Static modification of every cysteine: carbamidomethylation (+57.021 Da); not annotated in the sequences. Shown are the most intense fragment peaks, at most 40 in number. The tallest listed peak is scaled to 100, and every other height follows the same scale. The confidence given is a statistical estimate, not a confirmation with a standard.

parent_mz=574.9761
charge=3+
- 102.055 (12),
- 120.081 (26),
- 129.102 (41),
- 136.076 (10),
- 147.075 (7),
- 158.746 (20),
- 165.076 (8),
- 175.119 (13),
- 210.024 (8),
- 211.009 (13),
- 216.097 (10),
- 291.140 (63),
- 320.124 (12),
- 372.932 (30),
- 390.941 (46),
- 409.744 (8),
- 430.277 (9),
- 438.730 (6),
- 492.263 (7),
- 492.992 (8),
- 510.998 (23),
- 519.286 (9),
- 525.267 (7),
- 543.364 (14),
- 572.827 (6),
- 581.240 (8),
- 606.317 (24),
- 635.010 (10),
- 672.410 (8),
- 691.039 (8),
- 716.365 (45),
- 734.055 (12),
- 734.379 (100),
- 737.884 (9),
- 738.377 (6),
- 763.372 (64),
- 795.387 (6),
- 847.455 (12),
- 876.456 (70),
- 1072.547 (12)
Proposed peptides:
- YRSDGALLLGASSLSGR: fairly confident, 90%
Mods: none | Precursor error: +0.2 ppm | Bonds covered: 7 of 16
Assignments: 136.076 = Y immonium | 175.119 = y1 | 216.097 = internal GAS | 438.730 = b8^2 | 519.286 = y5 | 572.827 = y12^2 | 606.317 = y6 | 716.365 = y8-H2O | 734.379 = y8 | 737.884 = b15-NH3^2 | 763.372 = b7 | 847.455 = y9 | 876.456 = b8

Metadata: Taxonomy: Homo sapiens. Conditions of this sample: strain: HCT116; material: cells; treatment: DSP crosslinking; extract: immunoprecipitation, on-bead tryptic digest. Digest: trypsin. Instrument = Q Exactive Plus. The software merged each recognised isotope cluster into one peak at charge 1.